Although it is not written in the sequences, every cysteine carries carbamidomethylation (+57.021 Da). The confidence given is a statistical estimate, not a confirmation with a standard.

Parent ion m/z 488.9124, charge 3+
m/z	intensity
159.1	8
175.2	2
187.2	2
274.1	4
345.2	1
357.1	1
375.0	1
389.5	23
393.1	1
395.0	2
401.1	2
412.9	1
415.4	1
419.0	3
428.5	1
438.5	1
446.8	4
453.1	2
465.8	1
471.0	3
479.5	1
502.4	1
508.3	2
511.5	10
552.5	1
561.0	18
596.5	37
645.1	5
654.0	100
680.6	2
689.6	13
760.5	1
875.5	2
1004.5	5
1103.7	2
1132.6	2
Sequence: SADAVEDLRWFR
How sure: near certain
Elemental formula: C65H97N19O20
Monoisotopic mass: 1463.7157 Da
Mass error: -0.2 ppm
Bond coverage: 8 of 11
Protein: Protein kinase C and casein kinase substrate in neurons protein 2 isoform X1 (PACSIN2, A0A6J0UY81)
Protein positions: 276-287
Species: Pogona vitticeps
Measured neutral mass: 1463.715 Da
Peak annotations: b3 = 274.1 | y5++ = 389.5 | b8++ = 401.1 | y6++ = 446.8 | y7++ = 511.5 | y8++ = 561.0 | y9++ = 596.5 | y10++ = 654.0 | y11++ = 689.6 | y6-NH3 = 875.5 | y7-NH3 = 1004.5

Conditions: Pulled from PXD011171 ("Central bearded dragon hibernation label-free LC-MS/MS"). Sample from Pogona vitticeps. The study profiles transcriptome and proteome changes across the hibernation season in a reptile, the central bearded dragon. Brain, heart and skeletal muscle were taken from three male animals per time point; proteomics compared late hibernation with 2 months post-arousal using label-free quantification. Proteolytic enzyme: trypsin. The experiment used Orbitrap Fusion Lumos as its mass spectrometer. Expect fragment mass errors of up to 0.5 m/z.